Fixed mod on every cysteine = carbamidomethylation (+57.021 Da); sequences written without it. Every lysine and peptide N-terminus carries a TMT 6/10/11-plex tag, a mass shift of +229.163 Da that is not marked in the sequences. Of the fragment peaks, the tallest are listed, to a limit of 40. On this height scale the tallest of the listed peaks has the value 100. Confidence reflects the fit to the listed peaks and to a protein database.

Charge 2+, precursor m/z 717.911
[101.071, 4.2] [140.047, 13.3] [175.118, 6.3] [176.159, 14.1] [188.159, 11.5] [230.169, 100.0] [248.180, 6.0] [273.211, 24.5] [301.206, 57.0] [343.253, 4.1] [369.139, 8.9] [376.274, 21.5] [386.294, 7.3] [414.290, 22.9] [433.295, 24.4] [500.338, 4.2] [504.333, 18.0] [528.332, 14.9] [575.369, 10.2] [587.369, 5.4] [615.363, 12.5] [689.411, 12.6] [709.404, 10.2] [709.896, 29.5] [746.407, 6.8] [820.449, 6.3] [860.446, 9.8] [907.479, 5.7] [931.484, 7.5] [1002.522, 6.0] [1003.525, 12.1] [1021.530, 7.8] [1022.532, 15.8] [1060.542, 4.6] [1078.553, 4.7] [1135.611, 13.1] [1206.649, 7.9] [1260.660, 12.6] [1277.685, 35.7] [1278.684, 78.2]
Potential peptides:
1. ALNSMNAAGK | 0.99
Formula: C55[13C]8H109N15[15N]2O18S
Explained intensity: 57%
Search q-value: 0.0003
Neutral mass: 1433.807 Da
Residues the ladder does not order: none
Assigned peaks: 376.274 -> y1 | 433.295 -> y2 | 504.333 -> y3 | 575.369 -> y4 | 689.411 -> y5 | 820.449 -> y6 | 907.479 -> y7 | 1021.530 -> y8 | 301.206 -> b1 | 414.290 -> b2 | 528.332 -> b3 | 615.363 -> b4 | 746.407 -> b5 | 860.446 -> b6 | 931.484 -> b7 | 1002.522 -> b8 | 273.211 -> a1 | 386.294 -> a2 | 500.338 -> a3 | 587.369 -> a4 | 230.169 -> cleaved tag

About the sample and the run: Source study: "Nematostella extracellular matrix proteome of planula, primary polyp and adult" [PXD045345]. Derived from Nematostella vectensis. Sample conditions: material: decellularized mesoglea (extracellular matrix). Enzyme used for proteolysis: trypsin. The mass spectrometer was Q Exactive.